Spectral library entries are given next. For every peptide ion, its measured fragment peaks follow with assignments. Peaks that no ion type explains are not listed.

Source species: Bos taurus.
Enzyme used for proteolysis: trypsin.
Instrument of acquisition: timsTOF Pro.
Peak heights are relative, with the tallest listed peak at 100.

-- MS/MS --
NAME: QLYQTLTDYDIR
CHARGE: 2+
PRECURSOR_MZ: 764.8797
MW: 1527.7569
|mass|intensity [%]|annotation|
|---|---|---|
|242.148|19|b2|
|288.199|37|y2|
|388.186|30|b3-NH3|
|403.227|15|y3|
|405.207|35|b3|
|516.237|15|b4-NH3|
|566.288|26|y4|
|617.287|37|b5-NH3|
|681.312|46|y5|
|747.395|11|b6|
|782.363|100|y6|
|895.442|79|y7|
|996.494|91|y8|
|1124.546|71|y9|
|1287.612|92|y10|
Match probability: 0.99

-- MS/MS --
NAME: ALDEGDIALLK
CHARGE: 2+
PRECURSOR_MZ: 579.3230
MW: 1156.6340
|mass|intensity [%]|annotation|
|---|---|---|
|300.151|7|b3|
|302.094|2|internal-DEG|
|373.275|14|y3|
|417.123|18|internal-DEGD|
|557.398|11|y5|
|583.229|7|b6-H2O|
|601.241|13|b6|
|672.425|15|y6|
|686.330|5|a7|
|696.313|12|b7-H2O|
|711.433|5|y7-H2O|
|714.325|20|b7|
|729.446|62|y7|
|840.476|8|y8-H2O|
|858.489|40|y8|
|955.499|9|y9-H2O|
|973.514|100|y9|
Match probability: 0.99

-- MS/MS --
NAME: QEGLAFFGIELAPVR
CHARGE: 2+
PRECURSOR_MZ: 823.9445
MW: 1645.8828
|mass|intensity [%]|annotation|
|---|---|---|
|315.125|8|b3|
|354.205|7|y3-NH3|
|371.236|12|y3|
|410.196|9|b4-H2O|
|411.183|8|b4-NH3|
|428.211|28|b4|
|442.272|13|y4|
|482.218|20|b5-NH3|
|499.242|5|b5|
|566.309|6|y10-NH3²⁺|
|646.307|6|b6|
|684.399|17|y6|
|793.374|8|b7|
|854.501|63|y8|
|1001.567|33|y9|
|1148.636|43|y10|
|1219.671|24|y11|
|1646.873|100|parent|
Match probability: 0.99